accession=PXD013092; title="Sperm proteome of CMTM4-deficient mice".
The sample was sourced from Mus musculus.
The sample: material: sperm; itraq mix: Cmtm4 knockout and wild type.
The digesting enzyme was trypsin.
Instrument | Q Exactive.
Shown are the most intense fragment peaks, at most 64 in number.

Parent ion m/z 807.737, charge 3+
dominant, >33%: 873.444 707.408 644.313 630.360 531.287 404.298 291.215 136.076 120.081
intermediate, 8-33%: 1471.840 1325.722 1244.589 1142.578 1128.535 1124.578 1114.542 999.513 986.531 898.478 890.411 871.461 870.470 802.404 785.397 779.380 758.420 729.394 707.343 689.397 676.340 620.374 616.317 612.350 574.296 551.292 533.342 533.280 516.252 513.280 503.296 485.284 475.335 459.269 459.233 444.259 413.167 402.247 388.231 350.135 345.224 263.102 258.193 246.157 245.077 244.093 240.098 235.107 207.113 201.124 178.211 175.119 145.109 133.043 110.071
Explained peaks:
ion	m/z
F immonium	120.081
Y immonium	136.076
cleaved tag	145.109
LS internal	201.124
SF-CO internal	207.113
SF internal	235.107
QD internal	244.093
DE internal	245.077
b1+	258.193
FD internal	263.102
y1+	291.215
SFD internal	350.135
y2+	404.298
b3+	444.259
a4+	503.296
b4-H2O+	513.280
b4+	531.287
y3+	533.342
b5-H2O+	612.350
y4+	620.374
b5+	630.360
y5-H2O+	689.397
y5+	707.408
b6+	758.420
y6+	870.470
b7+	873.444
b8+	986.531
y7+	999.513
y8+	1114.542
b10-H2O+	1142.578
y9-NH3+	1244.589
Possible peptides: {"[iTRAQ4plex]-LGESVQDLSSFDEYSSELK[iTRAQ4plex]": "99%"}
PTMs: an iTRAQ 4-plex tag on the N-terminus and an iTRAQ 4-plex tag on K19
Formula: C100[13C]6H165N23[15N]2O39
Share of listed intensity explained: 65%
Backbone bonds with an ion: 15 of 18
Source protein: V-type proton ATPase subunit H (Atp6v1h, Q8BVE3)
Protein's organism: Mus musculus
Precursor neutral mass: 2420.189 Da
Residues the ladder does not order: G2-E3, S9-F11